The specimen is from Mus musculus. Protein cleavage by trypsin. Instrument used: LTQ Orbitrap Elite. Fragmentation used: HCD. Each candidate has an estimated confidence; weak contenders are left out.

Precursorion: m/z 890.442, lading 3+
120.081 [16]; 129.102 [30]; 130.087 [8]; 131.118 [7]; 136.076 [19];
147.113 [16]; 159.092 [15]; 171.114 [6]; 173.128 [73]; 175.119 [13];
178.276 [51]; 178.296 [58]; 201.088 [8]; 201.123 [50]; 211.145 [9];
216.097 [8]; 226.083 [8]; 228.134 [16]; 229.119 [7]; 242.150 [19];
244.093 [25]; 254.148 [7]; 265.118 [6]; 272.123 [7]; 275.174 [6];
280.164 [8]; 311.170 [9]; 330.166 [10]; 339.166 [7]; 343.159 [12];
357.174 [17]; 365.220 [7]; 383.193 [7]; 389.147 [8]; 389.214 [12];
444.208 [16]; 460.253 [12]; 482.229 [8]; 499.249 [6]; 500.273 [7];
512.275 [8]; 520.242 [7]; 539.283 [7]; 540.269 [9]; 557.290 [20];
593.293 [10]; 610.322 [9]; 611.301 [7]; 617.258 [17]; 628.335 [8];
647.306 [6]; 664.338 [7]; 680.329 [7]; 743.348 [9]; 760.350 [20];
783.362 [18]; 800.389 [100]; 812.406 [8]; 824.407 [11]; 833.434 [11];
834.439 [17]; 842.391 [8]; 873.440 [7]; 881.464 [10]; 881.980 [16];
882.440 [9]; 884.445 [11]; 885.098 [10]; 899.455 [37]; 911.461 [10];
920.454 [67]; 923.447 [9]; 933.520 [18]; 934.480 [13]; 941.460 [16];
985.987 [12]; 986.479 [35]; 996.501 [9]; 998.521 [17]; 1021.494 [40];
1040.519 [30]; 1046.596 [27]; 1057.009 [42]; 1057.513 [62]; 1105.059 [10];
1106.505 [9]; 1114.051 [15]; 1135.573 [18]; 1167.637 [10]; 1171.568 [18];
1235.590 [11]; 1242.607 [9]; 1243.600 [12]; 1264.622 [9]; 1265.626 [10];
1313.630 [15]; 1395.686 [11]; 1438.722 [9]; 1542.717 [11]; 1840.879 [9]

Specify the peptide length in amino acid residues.
24 residues.

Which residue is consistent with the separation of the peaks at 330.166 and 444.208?
The two peaks differ by 114.042; this matches asparagine (N), residue mass 114.043.

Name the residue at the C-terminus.
Lysine, symbol K.

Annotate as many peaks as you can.
147.113 (y1 +K) | 275.174 (y2 +Q) | 389.214 (y3 +N) | 460.253 (y4 +A) | 800.389 (y7 +PQD) | 899.455 (y8 +V) | 998.521 (y9 +V) | 1135.573 (y10 +H) | 1264.622 (y11 +E) | 1395.686 (y12 +M) | 1542.717 (y13 +F) | 920.454 (y16²⁺ +PTV) | 985.987 (y17²⁺ +M) | 1021.494 (y18²⁺ +A) | 1057.009 (y19²⁺ +A) | 201.123 (b2 +TV) | 330.166 (b3 +E) | 444.208 (b4 +N) | 557.290 (b5 +L) | 628.335 (b6 +A) | 129.102 (y1-H2O) | 130.087 (y1-NH3) | 783.362 (y7-NH3) | 881.464 (y8-H2O) | 882.440 (y8-NH3) | 911.461 (y16-H2O²⁺) | 1105.059 (y20-NH3²⁺) | 539.283 (b5-H2O) | 540.269 (b5-NH3) | 610.322 (b6-H2O) | 611.301 (b6-NH3) | 812.406 (b8-H2O) | 173.128 (a2) | 884.445 (parent-H2O³⁺) | 216.097 (EN-CO internal) | 226.083 (EN-H2O internal) | 228.134 (NL internal) | 229.119 (VE internal) | 244.093 (EN internal) | 339.166 (ENL-H2O internal) | 343.159 (VEN internal) | 357.174 (ENL internal) | 120.081 (imm. F) | 1057.513 (y19²⁺ M+1) | 1265.626 (y11 M+1)

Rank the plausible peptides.
TVENLAAMPTVFMEHVVPQDANQK, 99%

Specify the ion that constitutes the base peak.
The peak at m/z 800.389 is assigned to y7, which represents the last 7 residues (PQDANQK), charge 1+.

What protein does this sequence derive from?
Protein phosphatase Slingshot homolog 2 (Ssh2, Q5SW75), residues 496 to 519.

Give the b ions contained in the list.
b2, b3, b4, b5 and b6.